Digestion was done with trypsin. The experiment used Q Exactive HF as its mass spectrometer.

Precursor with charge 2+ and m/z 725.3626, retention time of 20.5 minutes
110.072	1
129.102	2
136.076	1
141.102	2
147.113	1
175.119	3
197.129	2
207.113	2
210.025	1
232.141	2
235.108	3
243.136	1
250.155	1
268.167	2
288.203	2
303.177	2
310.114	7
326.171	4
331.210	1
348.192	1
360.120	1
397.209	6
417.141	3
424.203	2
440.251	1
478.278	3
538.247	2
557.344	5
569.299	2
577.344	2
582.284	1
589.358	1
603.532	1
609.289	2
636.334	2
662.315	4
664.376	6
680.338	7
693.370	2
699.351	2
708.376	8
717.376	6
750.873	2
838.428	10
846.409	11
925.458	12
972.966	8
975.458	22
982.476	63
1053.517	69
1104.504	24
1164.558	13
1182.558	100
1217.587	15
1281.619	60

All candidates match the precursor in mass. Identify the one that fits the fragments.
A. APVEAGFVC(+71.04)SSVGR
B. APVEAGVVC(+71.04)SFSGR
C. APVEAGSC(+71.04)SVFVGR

Pick C, APVEAGSC(+71.04)SVFVGR. b and y ion matches: 10 for A, 9 for B and 14 for C.

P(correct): 0.90
Peaks accounted for:
| m/z | ion |
|---|---|
| 175.119 | y(1) |
| 232.141 | y(2) |
| 331.210 | y(3) |
| 478.278 | y(4) |
| 577.344 | y(5) |
| 664.376 | y(6) |
| 838.428 | y(7) |
| 925.458 | y(8) |
| 982.476 | y(9) |
| 1053.517 | y(10) |
| 1182.558 | y(11) |
| 1281.619 | y(12) |
| 268.167 | b(3) |
| 397.209 | b(4) |
| 1164.558 | y(11)-18 |
| 250.155 | b(3)-18 |
| 141.102 | a(2) |
| 197.129 | internal PV |
| 326.171 | internal PVE |